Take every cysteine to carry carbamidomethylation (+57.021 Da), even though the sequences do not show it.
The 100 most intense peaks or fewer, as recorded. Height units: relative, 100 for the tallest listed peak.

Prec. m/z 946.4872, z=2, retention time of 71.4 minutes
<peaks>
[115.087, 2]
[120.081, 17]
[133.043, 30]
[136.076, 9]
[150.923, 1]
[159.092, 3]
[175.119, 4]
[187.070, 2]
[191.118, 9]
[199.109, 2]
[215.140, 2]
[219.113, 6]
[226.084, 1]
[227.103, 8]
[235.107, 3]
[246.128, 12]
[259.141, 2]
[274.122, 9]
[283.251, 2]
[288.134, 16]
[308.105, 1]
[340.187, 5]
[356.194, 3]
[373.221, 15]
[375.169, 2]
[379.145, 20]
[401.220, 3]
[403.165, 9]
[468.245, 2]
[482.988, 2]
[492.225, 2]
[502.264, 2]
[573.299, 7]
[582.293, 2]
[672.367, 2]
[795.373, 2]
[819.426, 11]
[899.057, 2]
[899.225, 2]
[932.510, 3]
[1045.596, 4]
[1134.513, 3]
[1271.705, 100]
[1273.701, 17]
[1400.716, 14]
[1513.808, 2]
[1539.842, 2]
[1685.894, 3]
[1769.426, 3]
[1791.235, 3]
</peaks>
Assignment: AFCLEPELLFVAEPTR (0.99)
Modified residues: only the fixed ones
Monoisotopic mass: 1890.9550 Da
Intensity explained: 77%
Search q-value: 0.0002
Protein: Monosaccharide-transporting ATPase (TPE_2480, S5ZQL0)
Stretches of unproven order: A1-F2, P6-E7, P14-T15
Annotation: y1 = 175.119, y3 = 373.221, y4 = 502.264, y5 = 573.299, y6 = 672.367, y7 = 819.426, y8 = 932.510, y9 = 1045.596, y11 = 1271.705, y12 = 1400.716, y13 = 1513.808, b2 = 219.113, b3 = 379.145, b4 = 492.225, y2-NH3 = 259.141, y3-NH3 = 356.194, a2 = 191.118, int. PT = 199.109, int. EP = 227.103, int. CL-CO = 246.128, int. CL = 274.122, int. FC = 308.105, int. LEP = 340.187, int. CLE = 403.165, imm. F = 120.081, imm. C(cam) = 133.043

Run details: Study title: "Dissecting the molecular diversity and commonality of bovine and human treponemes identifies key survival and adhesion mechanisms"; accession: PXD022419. Sample conditions: organism: Treponema pedis; material: cell pellet. The proteins were cleaved with trypsin. Tandem mass spectra were obtained on Q Exactive.